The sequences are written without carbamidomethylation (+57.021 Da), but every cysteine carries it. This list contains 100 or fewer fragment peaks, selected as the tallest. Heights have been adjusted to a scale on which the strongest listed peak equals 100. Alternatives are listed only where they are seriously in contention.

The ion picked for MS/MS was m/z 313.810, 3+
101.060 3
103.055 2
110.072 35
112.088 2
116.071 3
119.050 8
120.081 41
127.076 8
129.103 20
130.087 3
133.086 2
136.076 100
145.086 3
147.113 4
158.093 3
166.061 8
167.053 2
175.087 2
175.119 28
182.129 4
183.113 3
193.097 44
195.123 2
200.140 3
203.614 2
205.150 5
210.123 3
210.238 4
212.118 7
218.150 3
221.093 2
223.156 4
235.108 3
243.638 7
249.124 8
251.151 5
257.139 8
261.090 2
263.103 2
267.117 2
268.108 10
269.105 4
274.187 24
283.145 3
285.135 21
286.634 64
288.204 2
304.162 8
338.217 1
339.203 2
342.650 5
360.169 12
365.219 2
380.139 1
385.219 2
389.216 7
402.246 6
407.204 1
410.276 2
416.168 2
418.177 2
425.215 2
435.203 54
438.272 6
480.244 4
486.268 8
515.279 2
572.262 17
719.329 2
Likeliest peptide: GYFHMER 99%
Modifications: none | Elemental formula: C42H58N12O11S | Theoretical neutral mass: 938.4069 Da | Intensity explained: 67% | Measured neutral mass: 938.408 Da | Residues whose order the peaks leave open: G1-Y2
Explained peaks: immonium Y = 136.076, y4++ = 286.634, y3 = 435.203, a2 = 193.097, immonium F = 120.081, immonium H = 110.072, y1 = 175.119, internal-FH = 285.135, y4 = 572.262, y5++ = 360.169, internal-FH-CO = 257.139, y2 = 304.162, internal-HM = 269.105, y1-NH3 = 158.093, b2 = 221.093, y3-NH3 = 418.177, internal-ME = 261.090, immonium R-NH3 = 112.088, y5 = 719.329

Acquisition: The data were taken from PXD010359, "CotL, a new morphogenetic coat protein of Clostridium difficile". Sample: Clostridioides difficile 630. Recorded for this sample: strain: 630; material: spores; extract: total spore proteins, urea 8 M. Enzyme: trypsin. Which instrument and fragmentation? Q Exactive HF and HCD.